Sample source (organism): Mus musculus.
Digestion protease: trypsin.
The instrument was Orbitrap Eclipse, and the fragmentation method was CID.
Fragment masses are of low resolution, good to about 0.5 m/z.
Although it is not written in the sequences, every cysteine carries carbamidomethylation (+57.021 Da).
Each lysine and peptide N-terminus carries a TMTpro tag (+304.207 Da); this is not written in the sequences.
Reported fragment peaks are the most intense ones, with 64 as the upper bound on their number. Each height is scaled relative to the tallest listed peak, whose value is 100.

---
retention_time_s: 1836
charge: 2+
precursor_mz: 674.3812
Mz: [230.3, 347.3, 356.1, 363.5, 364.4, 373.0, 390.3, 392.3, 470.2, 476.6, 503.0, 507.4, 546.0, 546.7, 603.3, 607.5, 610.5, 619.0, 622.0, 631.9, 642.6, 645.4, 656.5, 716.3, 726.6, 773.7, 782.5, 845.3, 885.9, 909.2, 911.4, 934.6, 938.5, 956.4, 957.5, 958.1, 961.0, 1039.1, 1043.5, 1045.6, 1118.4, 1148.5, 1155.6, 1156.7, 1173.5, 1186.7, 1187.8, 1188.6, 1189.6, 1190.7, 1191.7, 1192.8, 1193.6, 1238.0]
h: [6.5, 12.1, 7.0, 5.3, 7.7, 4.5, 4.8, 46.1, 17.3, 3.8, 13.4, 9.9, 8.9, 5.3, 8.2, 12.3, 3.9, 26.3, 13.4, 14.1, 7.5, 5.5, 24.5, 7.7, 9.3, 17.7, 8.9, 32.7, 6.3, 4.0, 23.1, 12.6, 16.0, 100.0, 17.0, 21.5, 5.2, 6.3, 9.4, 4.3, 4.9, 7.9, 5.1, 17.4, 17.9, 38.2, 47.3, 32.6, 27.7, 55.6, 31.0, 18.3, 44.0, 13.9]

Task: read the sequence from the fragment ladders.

At charge 2+, a precursor m/z of 674.3812 gives a neutral mass of 1346.748 Da.

The y series goes from the C-terminus, and its starting value is water plus a proton (19.018):
y ion 390.3: +371.3 = a gap, not read here
y ion 503.0: +112.7 = L/I
y ion 956.4: +453.4 = a gap, not read here
Difference between MH+ and the last y ion: 391.4 = S with the terminal +304.21

b series, read from the N-terminus, starting from a proton (1.007):
b1 392.3: +391.3 = S with the terminal +304.21
b3 546.0: +153.7 = possibly G + P (order not shown)
b4 645.4: +99.4 = V
b5 716.3: +70.9 = A
b6 845.3: +129.0 = E
b8 1045.6: +200.3 = possibly A + E, or L/I + S, or T + V (order not shown)
b9 1173.5: +127.9 = Q
Remainder from the last b ion to MH+ minus water: 156.2 = R

b 1045.6 plus y 390.3 differs from the neutral mass plus two protons by 87.1 = S

The steps fix S{153.7}VAELSQR, where a mass stands for residues that they leave open. L is written for L/I.

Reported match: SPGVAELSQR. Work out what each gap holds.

153.7: PG, 154.074 by calculation
Calculated mass 1346.748 Da; observed 1346.748 Da.

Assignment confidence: 99%
Assignments: y3+ = 390.3, y4+ = 503.0, y9+ = 956.4, b1+ = 392.3, b3+ = 546.0, b4+ = 645.4, b5+ = 716.3, b6+ = 845.3, b8+ = 1045.6, b9+ = 1173.5, y3-NH3+ = 373.0, y9-H2O+ = 938.5, b9-H2O+ = 1155.6, y9+ iso1 = 957.5